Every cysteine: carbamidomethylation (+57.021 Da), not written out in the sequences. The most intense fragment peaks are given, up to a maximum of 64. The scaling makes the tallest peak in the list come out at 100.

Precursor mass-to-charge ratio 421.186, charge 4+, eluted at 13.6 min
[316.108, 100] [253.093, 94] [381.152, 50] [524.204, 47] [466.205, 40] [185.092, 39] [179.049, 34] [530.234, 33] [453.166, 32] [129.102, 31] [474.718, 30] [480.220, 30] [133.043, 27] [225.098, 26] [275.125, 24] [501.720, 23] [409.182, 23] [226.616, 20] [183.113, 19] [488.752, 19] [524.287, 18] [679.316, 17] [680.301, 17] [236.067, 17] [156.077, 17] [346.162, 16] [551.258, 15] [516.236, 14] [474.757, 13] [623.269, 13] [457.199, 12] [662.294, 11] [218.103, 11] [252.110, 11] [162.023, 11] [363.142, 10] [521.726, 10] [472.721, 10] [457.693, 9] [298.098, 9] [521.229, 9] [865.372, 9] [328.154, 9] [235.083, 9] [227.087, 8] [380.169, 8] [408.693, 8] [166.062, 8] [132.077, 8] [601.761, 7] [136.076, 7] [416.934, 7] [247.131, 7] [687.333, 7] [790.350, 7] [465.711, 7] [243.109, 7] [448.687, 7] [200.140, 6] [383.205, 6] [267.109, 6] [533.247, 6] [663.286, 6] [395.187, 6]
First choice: DHQVAEHNQVAHHC [high]
Mods: only the fixed ones; Molecular formula: C68H100N26O23S; Calculated monoisotopic mass: 1680.7175 Da; Explained intensity: 68%; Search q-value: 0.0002; From protein: Zinc finger protein Xfin-like (LOC113504581, A0A7E5WRG6); Protein positions: 875-888; Order not shown by the fragments: D1-H2
Peak labels: 133.043 = imm(C(cam)); 179.049 = y1+; 225.098 = a2+; 227.087 = y3++; 235.083 = b2-H2O+; 243.109 = int(NQ); 247.131 = int(HH-CO); 252.110 = int(HN); 253.093 = b2+; 267.109 = int(EH); 275.125 = int(HH); 298.098 = y2-H2O+; 316.108 = y2+; 346.162 = int(AHH); 363.142 = b3-H2O+; 380.169 = int(HNQ); 381.152 = b3+; 409.182 = b7++; 416.934 = parent-NH3++++; 453.166 = y3+; 457.199 = b8-H2O++; 457.693 = b8-NH3++; 466.205 = b8++; 480.220 = b4+; 501.720 = y8++; 521.229 = b9-H2O++; 521.726 = b9-NH3++; 524.204 = y4+; 530.234 = b9++; 533.247 = b5-H2O+; 551.258 = b5+; 601.761 = y10++; 623.269 = y5+; 662.294 = b6-H2O+; 680.301 = b6+; 865.372 = y7+

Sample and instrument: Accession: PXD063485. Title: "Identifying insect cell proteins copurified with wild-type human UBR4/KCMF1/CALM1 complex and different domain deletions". The sample is from Trichoplusia ni. Sample details: strain: High Five cells; material: purified recombinant human UBR4/KCMF1/CALM1 complex with copurified insect proteins; extract: HisTrap affinity and size-exclusion purification. Digestion: Asp-N. Fragmentation was carried out by HCD, with Orbitrap Exploris 480 as the instrument.